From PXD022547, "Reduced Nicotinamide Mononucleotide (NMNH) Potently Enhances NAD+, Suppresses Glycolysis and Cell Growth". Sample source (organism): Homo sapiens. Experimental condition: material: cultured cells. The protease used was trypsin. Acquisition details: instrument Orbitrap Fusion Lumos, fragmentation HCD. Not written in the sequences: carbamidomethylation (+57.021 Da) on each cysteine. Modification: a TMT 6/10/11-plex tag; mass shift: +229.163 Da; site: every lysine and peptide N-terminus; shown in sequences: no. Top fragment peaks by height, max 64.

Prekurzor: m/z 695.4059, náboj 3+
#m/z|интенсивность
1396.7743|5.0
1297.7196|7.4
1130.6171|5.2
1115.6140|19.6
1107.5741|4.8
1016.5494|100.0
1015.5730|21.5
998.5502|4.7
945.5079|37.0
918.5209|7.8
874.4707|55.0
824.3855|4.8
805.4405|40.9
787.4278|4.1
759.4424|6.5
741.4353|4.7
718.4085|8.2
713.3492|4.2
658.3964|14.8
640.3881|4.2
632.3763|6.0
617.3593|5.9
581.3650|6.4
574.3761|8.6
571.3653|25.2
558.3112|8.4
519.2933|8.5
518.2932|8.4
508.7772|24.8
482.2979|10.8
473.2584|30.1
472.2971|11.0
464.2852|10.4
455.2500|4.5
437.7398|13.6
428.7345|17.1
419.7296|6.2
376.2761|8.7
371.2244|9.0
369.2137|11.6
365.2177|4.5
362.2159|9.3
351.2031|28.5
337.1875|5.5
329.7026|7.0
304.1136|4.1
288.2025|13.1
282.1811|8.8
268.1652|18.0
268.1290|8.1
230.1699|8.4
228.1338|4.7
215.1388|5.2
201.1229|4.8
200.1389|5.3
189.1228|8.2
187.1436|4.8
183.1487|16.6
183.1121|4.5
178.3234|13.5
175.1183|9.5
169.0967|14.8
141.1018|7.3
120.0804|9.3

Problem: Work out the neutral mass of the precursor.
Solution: By the relation M = (m/z − 1.00728) × 3, M is 2083.196 Da.

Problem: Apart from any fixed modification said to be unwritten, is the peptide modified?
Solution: Nope.

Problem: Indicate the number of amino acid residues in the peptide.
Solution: 19 residues long.

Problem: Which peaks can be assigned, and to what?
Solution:
189.1228  y2+
472.2971  b2+
571.3653  b3+
658.3964  b4+
759.4424  b5+
874.4707  b6+
945.5079  b7+
1016.5494  b8+
1115.6140  b9+
640.3881  b4-H2O+
741.4353  b5-H2O+
1297.7196  b11-H2O+
1396.7743  b12-H2O+
268.1652  VPA internal
304.1136  STD internal
369.2137  PAVT internal
482.2979  PAVTL internal
581.3650  PAVTLV internal
230.1699  intact tag

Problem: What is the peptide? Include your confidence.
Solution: IEVSTDAAVLSVPAVTLVA (prob. 99%)

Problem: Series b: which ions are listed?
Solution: b2, b3, b4, b5, b6, b7, b8 and b9.

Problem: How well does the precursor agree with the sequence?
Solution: Calc. m/z 695.4066, error -1.0 ppm.

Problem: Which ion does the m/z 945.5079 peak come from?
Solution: m/z 945.5079: b7+, the first 7 residues (IEVSTDA), charge 1+.